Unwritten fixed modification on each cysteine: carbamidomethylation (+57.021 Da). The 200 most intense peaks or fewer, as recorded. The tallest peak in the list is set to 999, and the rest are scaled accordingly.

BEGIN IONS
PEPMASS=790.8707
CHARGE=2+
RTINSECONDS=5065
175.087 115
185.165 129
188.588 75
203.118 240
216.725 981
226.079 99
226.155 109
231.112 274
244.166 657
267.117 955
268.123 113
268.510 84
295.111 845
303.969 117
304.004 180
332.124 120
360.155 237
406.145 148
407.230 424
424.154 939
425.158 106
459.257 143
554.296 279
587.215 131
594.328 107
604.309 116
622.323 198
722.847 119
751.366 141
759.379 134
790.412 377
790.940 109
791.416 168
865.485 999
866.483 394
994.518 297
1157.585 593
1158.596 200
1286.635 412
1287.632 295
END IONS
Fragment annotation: y2-H2O = 226.155 | b2-CH4SO = 231.112 | y2 = 244.166 | a2 = 267.117 | a2 iso1 = 268.123 | b2 = 295.111 | b3-CH4SO = 360.155 | b3-H2O = 406.145 | y3 = 407.230 | b3 = 424.154 | b3 iso1 = 425.158 | internal-PTIF = 459.257 | y4 = 554.296 | b4 = 587.215 | internal-PTIFY = 622.323 | y7 = 865.485 | y7 iso1 = 866.483 | y8 = 994.518 | y9 = 1157.585 | y9 iso1 = 1158.596 | y10 = 1286.635 | y10 iso1 = 1287.632
Likeliest peptide: M(+15.99)FEYEPTIFYPK
Chance of being right: 99%
Close rivals: none
Modified residues: oxidation on M1
Molecular formula: C77H105N13O21S
Calculated mass: 1579.7269 Da
Precursor mass error: -0.0 ppm
Bond coverage: 7 of 11
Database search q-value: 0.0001
Protein match: YjeF N-terminal domain-containing 3 (yjefn3, Q1LVI2)
Position in protein: 92-103
Protein's organism: Danio rerio
Precursor neutral mass: 1579.727 Da

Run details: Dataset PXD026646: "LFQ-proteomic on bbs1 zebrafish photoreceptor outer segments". Derived from Danio rerio. The sample: material: photoreceptor outer segments (retina); genotype: bbs1 knockout; time: adult, 5 months; extract: sucrose gradient enriched outer segments. Digestion protease: trypsin. Mass spectrometer: Q Exactive HF. Fragmentation method: HCD.